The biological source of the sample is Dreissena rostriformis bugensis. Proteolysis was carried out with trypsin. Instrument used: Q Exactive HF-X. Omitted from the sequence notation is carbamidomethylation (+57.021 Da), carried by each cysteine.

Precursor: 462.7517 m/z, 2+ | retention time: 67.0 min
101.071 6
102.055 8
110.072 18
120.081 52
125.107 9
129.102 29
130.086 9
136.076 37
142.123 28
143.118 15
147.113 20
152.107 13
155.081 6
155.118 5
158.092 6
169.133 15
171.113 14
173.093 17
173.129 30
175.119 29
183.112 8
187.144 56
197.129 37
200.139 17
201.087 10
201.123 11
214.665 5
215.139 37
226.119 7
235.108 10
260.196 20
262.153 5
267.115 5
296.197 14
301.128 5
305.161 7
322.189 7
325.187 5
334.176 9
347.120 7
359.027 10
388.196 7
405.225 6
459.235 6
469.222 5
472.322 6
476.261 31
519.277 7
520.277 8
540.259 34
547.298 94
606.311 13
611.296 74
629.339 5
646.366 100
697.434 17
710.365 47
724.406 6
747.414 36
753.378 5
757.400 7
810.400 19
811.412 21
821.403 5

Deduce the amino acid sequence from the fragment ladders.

The precursor at m/z 462.7517 with charge 2+ has a neutral mass of 923.489 Da.

y series (read from the C-terminus; start 19.018, water plus a proton):
y1 175.119: +156.101 = R
y2 322.189: +147.070 = F
y3 469.222: +147.033 = M(+15.99)
y4 540.259: +71.037 = A
y5 611.296: +71.037 = A
y6 710.365: +99.069 = V
y7 811.412: +101.047 = T
Last y ion to MH+: 113.08 = L/I

The matched peptide reads LTVAAM(ox)FR and has a calculated mass of 923.490 Da. Note that the steps do not separate L from I.

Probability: 99%
Ions assigned:
- F immonium, 120.081
- y1-NH3, 158.092
- y1, 175.119
- a2, 187.144
- b2-H2O, 197.129
- b2, 215.139
- b3-H2O, 296.197
- y2-NH3, 305.161
- y2, 322.189
- y3-CH4SO, 405.225
- y3, 469.222
- y4-CH4SO, 476.261
- y4, 540.259
- y5-CH4SO, 547.298
- y5, 611.296
- y6-CH4SO, 646.366
- y6, 710.365
- y7-CH4SO, 747.414
- y7, 811.412